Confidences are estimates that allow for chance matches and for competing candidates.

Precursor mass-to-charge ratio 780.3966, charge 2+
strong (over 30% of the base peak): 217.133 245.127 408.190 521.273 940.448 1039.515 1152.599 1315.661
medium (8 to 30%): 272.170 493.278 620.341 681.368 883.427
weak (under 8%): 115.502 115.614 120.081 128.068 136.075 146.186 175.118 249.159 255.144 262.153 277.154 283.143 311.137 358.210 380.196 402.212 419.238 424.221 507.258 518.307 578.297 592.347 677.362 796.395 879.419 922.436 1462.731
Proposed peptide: PFYLVGSDYVFPR
Estimated probability: 99%
Mods: none; Chemical formula: C77H106N16O19; Calculated mass: 1558.7820 Da; Share of listed intensity explained: 98%; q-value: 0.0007; Order not fixed by the main ion series: none
What each peak is: 175.118 [y(1)]; 272.170 [y(2)]; 419.238 [y(3)]; 518.307 [y(4)]; 681.368 [y(5)]; 796.395 [y(6)]; 883.427 [y(7)]; 940.448 [y(8)]; 1039.515 [y(9)]; 1152.599 [y(10)]; 1315.661 [y(11)]; 1462.731 [y(12)]; 245.127 [b(2)]; 408.190 [b(3)]; 521.273 [b(4)]; 620.341 [b(5)]; 677.362 [b(6)]; 879.419 [b(8)]; 255.144 [y(2)-NH3]; 402.212 [y(3)-NH3]; 922.436 [y(8)-H2O]; 217.133 [a(2)]; 380.196 [a(3)]; 493.278 [a(4)]; 592.347 [a(5)]; 249.159 [internal-YL-CO]; 277.154 [internal-YL]; 283.143 [internal-FY-CO]; 311.137 [internal-FY]; 424.221 [internal-FYL]; 507.258 [internal-YVFP]; 120.081 [immonium F]; 136.075 [immonium Y]

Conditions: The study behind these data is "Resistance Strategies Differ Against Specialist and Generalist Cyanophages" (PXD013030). Experimental condition: organism: Synechococcus; treatment: cyanophage infection. The protease used was trypsin. Instrument: Q Exactive (fragmentation by HCD).